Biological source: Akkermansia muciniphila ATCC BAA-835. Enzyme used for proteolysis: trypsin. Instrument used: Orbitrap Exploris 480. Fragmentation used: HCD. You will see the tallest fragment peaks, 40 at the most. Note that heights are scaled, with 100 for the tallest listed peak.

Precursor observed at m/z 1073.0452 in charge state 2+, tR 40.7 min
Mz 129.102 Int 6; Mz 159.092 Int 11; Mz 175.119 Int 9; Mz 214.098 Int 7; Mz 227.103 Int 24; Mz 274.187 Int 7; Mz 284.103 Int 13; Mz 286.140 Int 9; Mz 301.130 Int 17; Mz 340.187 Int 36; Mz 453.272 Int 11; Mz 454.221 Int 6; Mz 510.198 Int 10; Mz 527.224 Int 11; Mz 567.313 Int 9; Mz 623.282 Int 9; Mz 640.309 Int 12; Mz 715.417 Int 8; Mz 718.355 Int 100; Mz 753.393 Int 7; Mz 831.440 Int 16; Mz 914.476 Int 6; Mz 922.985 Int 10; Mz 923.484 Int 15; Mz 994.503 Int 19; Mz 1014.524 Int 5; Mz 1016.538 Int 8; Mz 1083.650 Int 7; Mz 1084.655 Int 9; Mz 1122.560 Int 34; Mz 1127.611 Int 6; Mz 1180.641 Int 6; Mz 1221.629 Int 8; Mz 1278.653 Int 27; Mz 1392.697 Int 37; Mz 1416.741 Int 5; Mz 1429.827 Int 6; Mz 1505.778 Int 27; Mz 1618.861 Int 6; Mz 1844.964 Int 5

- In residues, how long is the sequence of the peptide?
  Residue count: 18.

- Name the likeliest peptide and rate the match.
  WNPEIINGVQYIPMSEVR [0.99]

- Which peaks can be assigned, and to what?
  159.092 (imm. W) | 175.119 (y1) | 227.103 (int PE) | 274.187 (y2) | 284.103 (b2-NH3) | 301.130 (b2) | 340.187 (int PEI) | 453.272 (int PEII) | 510.198 (b4-NH3) | 527.224 (b4) | 567.313 (int PEIIN) | 623.282 (b5-NH3) | 640.309 (b5) | 718.355 (y6) | 753.393 (b6) | 831.440 (y7) | 914.476 (y16-NH3++) | 922.985 (y16++) | 923.484 (y16++ M+1) | 994.503 (y8) | 1122.560 (y9) | 1221.629 (y10) | 1278.653 (y11) | 1392.697 (y12) | 1505.778 (y13) | 1618.861 (y14) | 1844.964 (y16)

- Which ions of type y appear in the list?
  y1, y2, y6, y7, y8, y9, y10, y11, y12, y13, y14 and y16.

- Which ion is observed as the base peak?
  m/z: 718.355 | Ion: y6 | Description: the last 6 residues (PMSEVR), charge 1+

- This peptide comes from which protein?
  N-acetylmuramoyl-L-alanine amidase (Amuc_0664, B2UPW6), residues 29 to 46.